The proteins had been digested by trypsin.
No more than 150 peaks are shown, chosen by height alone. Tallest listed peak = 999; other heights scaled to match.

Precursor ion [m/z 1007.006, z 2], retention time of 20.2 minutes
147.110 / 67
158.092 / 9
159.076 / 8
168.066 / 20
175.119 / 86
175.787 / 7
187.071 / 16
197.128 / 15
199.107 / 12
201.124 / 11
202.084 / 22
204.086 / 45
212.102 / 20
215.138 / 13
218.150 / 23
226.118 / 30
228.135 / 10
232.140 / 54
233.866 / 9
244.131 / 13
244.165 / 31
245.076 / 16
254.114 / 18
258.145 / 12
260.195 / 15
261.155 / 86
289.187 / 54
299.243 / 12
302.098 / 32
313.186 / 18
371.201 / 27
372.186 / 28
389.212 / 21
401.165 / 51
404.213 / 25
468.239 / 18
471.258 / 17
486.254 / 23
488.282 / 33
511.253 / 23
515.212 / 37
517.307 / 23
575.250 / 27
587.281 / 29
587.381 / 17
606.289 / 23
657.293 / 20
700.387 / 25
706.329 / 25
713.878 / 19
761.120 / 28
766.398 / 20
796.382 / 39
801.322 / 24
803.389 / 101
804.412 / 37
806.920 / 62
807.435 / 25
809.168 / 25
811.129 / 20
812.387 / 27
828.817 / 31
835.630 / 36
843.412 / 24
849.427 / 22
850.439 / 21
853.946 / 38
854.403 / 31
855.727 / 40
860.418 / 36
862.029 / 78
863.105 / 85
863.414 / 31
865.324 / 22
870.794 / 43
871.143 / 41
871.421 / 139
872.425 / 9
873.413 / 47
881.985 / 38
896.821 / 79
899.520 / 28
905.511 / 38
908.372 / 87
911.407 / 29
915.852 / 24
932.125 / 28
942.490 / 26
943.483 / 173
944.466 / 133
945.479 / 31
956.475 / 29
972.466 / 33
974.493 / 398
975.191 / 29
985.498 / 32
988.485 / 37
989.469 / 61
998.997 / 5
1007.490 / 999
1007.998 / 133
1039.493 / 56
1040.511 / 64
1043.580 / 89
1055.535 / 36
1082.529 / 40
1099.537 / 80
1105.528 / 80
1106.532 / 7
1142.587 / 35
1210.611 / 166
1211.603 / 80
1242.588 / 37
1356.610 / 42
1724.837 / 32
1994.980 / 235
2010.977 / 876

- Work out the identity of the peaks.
  147.110 y1 +K, 218.150 y2 +A, 289.187 y3 +A, 404.213 y4 +D, 706.329 y7 +TNS, 803.389 y8 +P, 1142.587 y11 +PNK, 806.920 y15^2, 401.165 b4, 871.421 b8, 1082.529 b10 +PN, 1210.611 b11 +K, 1724.837 b16, 201.124 y2-NH3, 587.281 y6-H2O, 854.403 b8-NH3, 796.382 b15-H2O^2, 258.145 a3, 872.425 b8+i

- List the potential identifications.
  VGEDINSRPNKPTNSDAAK (prob. 0.98)

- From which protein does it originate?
  Charged multivesicular body protein 7 (A0A3Q0KED2), residues 234 to 252.

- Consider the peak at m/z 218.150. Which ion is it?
  The ion observed at m/z 218.150 is y2. It represents the last 2 residues (AK), charge 1+.

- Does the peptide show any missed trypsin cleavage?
  Zero missed sites.

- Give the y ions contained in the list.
  y1, y2, y3, y4, y7, y8, y11 and y15.